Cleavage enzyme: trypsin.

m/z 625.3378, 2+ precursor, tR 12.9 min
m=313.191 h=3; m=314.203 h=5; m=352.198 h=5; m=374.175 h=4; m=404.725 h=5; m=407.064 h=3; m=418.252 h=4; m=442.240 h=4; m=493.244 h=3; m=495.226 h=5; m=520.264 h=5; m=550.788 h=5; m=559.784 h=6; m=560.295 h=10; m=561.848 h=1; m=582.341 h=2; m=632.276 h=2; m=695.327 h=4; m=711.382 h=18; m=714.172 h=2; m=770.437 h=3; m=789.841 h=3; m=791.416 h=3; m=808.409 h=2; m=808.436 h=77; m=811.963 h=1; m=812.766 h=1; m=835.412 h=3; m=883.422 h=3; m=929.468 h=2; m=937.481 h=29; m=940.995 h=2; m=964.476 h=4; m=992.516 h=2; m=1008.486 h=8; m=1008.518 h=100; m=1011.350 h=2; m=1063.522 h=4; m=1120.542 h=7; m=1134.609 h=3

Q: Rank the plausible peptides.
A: LQAEPEFFIR
How sure: confident, 99%

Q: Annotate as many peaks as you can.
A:
- 1008.52: y8
- 808.44: y6
- 937.48: y7
- 711.38: y5
- 559.78: y9-H2O++
- 404.73: y6++
- 418.25: y3-NH3
- 374.18: PEF internal
- 313.19: b3
- 791.42: y6-NH3
- 582.34: y4

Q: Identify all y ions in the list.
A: y4, y5, y6, y7 and y8.

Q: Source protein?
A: Heat shock protein 90, putative (HSP90, A0A0Y9VY91), residues 56 to 65.

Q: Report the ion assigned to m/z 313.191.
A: m/z 313.191 represents b3, namely the first 3 residues (LQA), charge 1+.